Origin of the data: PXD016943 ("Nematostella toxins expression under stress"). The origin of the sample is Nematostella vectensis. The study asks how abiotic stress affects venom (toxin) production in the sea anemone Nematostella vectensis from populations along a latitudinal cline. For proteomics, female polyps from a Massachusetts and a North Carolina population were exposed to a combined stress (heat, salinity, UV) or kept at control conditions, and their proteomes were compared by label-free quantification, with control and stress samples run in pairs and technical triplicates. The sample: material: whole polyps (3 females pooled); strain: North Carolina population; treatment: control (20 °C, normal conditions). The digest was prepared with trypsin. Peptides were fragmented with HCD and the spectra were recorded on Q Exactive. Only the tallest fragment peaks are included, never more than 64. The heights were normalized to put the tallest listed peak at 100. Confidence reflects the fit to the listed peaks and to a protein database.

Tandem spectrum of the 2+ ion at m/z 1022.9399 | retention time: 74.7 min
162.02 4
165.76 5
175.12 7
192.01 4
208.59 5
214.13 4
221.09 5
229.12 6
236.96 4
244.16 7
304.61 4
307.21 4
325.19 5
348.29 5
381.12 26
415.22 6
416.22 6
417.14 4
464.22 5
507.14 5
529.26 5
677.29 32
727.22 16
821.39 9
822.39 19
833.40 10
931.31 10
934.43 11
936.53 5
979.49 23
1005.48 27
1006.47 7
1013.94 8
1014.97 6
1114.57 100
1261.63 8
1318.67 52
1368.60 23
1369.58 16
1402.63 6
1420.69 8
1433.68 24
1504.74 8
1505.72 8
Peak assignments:
* 677.29 = y6
* 833.40 = y7
* 1114.57 = y10
* 1261.63 = y11
* 1318.67 = y12
* 1433.68 = y13
* 1504.74 = y14
* 221.09 = b2
* 381.12 = b3
* 727.22 = b6
* 931.31 = b8
* 1368.60 = b12
* 1013.94 = precursor-H2O^2+
Peptide: YGC(+57.02)C(+57.02)ADGFPALRPGKTDC(+57.02) (0.99)
Mods: carbamidomethylation on C3, carbamidomethylation on C4 and carbamidomethylation on C18
Monoisotopic mass: 2043.8601 Da
Error: +2.5 ppm
Cleavages seen: 9 of 17
Protein match: ShKT domain-containing protein (NEMVEDRAFT_v1g240969, A7RVH8)
Organism: Nematostella vectensis
Observed mass: 2043.865 Da
Residues whose order the peaks leave open: Y1-G2, P9-L11, P13-C18